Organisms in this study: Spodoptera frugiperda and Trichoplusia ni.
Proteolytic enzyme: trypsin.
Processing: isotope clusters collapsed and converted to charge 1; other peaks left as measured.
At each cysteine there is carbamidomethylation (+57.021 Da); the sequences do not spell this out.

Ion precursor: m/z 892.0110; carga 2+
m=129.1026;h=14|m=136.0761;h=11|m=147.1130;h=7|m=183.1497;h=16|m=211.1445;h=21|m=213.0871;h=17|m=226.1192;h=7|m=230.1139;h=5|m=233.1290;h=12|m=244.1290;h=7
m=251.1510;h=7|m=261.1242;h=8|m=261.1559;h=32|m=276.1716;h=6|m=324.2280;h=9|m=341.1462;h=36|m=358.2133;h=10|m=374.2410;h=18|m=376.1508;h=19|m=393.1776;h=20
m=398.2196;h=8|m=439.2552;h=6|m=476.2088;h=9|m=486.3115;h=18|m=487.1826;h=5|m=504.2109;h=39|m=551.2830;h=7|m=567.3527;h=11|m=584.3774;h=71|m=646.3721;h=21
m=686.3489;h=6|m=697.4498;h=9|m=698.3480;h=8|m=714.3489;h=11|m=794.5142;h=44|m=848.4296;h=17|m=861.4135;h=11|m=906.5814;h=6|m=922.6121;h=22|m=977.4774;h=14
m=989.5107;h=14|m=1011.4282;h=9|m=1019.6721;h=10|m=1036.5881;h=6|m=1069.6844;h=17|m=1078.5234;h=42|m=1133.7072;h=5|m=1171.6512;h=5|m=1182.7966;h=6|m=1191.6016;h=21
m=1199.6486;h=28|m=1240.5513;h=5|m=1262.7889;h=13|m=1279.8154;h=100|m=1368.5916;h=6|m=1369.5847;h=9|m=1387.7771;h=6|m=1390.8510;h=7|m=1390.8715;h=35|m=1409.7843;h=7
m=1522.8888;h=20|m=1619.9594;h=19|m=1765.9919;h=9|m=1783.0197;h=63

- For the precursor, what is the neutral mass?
  By the relation M = (m/z − 1.00728) × 2, M is 1782.007 Da.

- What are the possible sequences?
  YPDQPLFKPIPLLNK, 0.99

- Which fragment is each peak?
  {"y1-H2O": 129.10, "imm(Y)": 136.08, "y1": 147.11, "int. PL-CO": 183.15, "int. PL": 211.14, "int. PD": 213.09, "int. QP": 226.12, "a2": 233.13, "y2-NH3": 244.13, "b2": 261.12, "y2": 261.16, "int. FK": 276.17, "int. IPL": 324.23, "int. PDQ": 341.15, "int. PLF": 358.21, "y3": 374.24, "b3": 376.15, "int. PLFK": 486.31, "b4-NH3": 487.18, "b4": 504.21, "int. PDQPL": 551.28, "y5-NH3": 567.35, "y5": 584.38, "a6": 686.35, "int. PDQPLF": 698.35, "b6": 714.35, "y7": 794.51, "b7": 861.41, "y8": 922.61, "b8": 989.51, "y9": 1069.68, "a10": 1171.65, "b10": 1199.65, "y11-NH3": 1262.79, "y11": 1279.82, "y12-NH3": 1390.85, "b12": 1409.78, "y14": 1619.96, "parent": 1783.02}

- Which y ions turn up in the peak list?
  y1, y2, y3, y5, y7, y8, y9, y11 and y14.

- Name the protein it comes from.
  Hydroxyacyl-coenzyme A dehydrogenase, mitochondrial (LOC113503789, A0A7E5WNH9, Trichoplusia ni), residues 278 to 292.

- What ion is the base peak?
  For m/z 1279.8154, the assignment is y11: the last 11 residues (PLFKPIPLLNK), charge 1+.